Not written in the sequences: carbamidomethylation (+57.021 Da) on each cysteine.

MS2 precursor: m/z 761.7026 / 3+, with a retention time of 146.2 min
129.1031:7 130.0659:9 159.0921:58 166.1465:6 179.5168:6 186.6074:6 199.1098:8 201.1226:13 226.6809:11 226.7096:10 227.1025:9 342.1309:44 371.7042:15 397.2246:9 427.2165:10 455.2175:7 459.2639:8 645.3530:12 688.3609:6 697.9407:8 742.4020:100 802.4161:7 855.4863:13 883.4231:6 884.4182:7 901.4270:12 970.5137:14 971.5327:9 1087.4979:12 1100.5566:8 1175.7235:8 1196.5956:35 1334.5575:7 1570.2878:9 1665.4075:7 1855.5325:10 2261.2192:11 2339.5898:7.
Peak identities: 159.0921: imm(W), 199.1098: internal PE-CO, 227.1025: internal PE, 342.1309: internal PED, 371.7042: y(6)++, 397.2246: internal PIW, 455.2175: internal PEDI, 459.2639: y(4), 645.3530: y(5), 742.4020: y(6), 855.4863: y(7), 883.4231: b(7)-H2O, 901.4270: b(7), 970.5137: y(8), 1087.4979: b(8)
Top candidate: ESCKPIWWPEDIPWANVR (highly likely)
Modifications: only the fixed ones
Formula: C106H151N27O28S
Calculated mass: 2282.0943 Da
Precursor mass error: -3.6 ppm
Explained intensity: 60%
Bonds covered: 7 of 17
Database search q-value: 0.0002
Protein: Nuclear respiratory factor 1 (NRF1, Q16656)
Organism: Homo sapiens

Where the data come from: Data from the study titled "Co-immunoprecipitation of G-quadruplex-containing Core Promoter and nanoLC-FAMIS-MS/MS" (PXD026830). Biological source: Homo sapiens. Recorded for this sample: strain: HEK293T; material: nuclear extract; extract: pull-down with biotinylated G4-containing core promoter DNA; treatment: vehicle (DMSO). enzyme=trypsin. Fragment spectra were generated by HCD and measured on Orbitrap Exploris 480.